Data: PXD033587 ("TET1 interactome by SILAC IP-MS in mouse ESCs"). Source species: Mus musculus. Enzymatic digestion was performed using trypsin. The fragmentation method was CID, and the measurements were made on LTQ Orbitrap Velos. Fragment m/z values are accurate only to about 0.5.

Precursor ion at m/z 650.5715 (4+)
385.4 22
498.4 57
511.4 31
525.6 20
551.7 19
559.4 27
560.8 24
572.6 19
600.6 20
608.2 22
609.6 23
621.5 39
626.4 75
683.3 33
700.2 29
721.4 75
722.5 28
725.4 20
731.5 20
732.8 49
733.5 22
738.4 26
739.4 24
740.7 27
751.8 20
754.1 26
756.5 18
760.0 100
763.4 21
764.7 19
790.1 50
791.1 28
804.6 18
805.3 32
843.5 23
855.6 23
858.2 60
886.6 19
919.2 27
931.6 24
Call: ADK[Label:13C(6)15N(2)]DYHFK[Label:13C(6)15N(2)]VDNDENEHQLSLR[Label:13C(6)15N(4)]
Match confidence: 0.99
Other candidates: none
Modifications: a heavy SILAC label on K3, a heavy SILAC label on K8 and a heavy SILAC label on R21
Error: +10.0 ppm
Explained intensity: 63%
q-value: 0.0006
Species: Mus musculus
Measured neutral mass: 2598.257 Da
Peaks accounted for:
y3	385.4
y4	498.4
y5	626.4
y6	763.4
y11^2	683.3
y12^2	740.7
y13^2	790.1
y14^2	858.2
y14^3	572.6
y15^2	931.6
y15^3	621.5
y18^3	760.0
y19^3	805.3
b6	738.4
b8^2	511.4
b9^2	560.8
b12^2	732.8
b15^2	919.2
y17^3 or b6-NH3	721.4